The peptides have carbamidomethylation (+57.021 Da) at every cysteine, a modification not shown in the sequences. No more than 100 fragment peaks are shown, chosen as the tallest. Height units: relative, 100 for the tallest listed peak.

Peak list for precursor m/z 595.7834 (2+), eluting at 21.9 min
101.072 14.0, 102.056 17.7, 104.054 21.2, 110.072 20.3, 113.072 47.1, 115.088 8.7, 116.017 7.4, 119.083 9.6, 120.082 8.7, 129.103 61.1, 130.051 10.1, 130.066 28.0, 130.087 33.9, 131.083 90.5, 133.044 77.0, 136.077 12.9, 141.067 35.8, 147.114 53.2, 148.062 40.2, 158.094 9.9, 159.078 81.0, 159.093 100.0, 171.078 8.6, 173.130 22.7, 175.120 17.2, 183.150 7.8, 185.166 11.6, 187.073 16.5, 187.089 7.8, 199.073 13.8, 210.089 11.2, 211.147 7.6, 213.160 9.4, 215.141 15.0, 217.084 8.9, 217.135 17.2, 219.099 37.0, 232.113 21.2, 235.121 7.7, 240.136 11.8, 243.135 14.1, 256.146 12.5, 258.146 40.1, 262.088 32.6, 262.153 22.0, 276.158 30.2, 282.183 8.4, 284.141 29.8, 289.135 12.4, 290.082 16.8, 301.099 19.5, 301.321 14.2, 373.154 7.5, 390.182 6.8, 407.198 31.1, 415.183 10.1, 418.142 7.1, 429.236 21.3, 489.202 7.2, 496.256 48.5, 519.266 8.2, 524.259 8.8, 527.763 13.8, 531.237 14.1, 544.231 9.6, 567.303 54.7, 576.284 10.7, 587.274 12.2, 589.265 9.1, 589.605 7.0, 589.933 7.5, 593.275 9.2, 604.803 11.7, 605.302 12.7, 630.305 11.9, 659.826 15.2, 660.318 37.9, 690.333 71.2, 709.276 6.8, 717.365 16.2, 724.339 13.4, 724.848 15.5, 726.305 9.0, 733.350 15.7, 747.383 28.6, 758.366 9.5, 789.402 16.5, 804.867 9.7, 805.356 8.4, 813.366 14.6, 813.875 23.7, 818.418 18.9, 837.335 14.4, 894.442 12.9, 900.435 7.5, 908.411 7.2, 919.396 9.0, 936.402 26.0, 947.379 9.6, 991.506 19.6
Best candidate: GEWTCKPIAE
Reliability: moderate
Competing matches: -
What each peak is:
102.056 → E immonium
130.051 → y_1-H2O
133.044 → C(cam) immonium
148.062 → y_1
159.078 → a_2
159.093 → W immonium
187.073 → b_2
219.099 → y_2
373.154 → b_3
429.236 → y_4
587.274 → prec-NH3++
717.365 → y_6
818.418 → y_7

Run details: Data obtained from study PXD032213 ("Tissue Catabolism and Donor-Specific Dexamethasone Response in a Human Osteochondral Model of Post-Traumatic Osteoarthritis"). Taxon: Homo sapiens. enzyme=trypsin. Peptides were fragmented with HCD and the spectra were recorded on Q Exactive HF-X.